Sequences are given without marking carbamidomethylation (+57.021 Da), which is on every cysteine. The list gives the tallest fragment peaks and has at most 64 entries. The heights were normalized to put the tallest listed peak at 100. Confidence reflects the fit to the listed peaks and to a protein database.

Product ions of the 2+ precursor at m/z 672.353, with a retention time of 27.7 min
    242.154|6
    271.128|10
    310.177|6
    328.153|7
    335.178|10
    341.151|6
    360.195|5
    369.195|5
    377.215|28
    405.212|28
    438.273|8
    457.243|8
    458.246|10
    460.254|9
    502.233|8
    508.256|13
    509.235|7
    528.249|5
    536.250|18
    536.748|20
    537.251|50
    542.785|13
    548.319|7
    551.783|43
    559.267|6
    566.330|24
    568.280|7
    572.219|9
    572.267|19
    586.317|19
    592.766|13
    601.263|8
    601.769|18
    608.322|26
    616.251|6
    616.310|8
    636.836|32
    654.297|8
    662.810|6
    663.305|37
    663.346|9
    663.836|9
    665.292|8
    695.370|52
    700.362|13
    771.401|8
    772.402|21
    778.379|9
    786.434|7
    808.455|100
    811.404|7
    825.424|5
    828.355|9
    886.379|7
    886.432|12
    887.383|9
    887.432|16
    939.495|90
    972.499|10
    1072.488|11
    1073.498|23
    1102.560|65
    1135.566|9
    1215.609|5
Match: AGLYMIEQYKK (near certain)
Mods: none
Elemental formula: C62H98N14O17S
Bonds covered: 8 of 10
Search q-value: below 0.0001
Assigned peaks: 438.273 = y3; 566.330 = y4; 695.370 = y5; 808.455 = y6; 939.495 = y7; 1102.560 = y8; 551.783 = y8^2+; 608.322 = y9^2+; 636.836 = y10^2+; 242.154 = b3; 405.212 = b4; 536.250 = b5; 778.379 = b7; 548.319 = y4-H2O; 542.785 = y8-H2O^2+; 377.215 = a4; 508.256 = a5; 663.346 = parent-H2O^2+; 663.836 = parent-NH3^2+; 502.233 = int(MIEQ)

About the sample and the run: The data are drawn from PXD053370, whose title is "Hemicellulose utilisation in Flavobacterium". In terms of species, the sample is from Flavobacterium sp. F52. Sample conditions: material: whole cells; medium: minimal A medium with glucose. Digestion was done with trypsin. Instrument used: Orbitrap Fusion.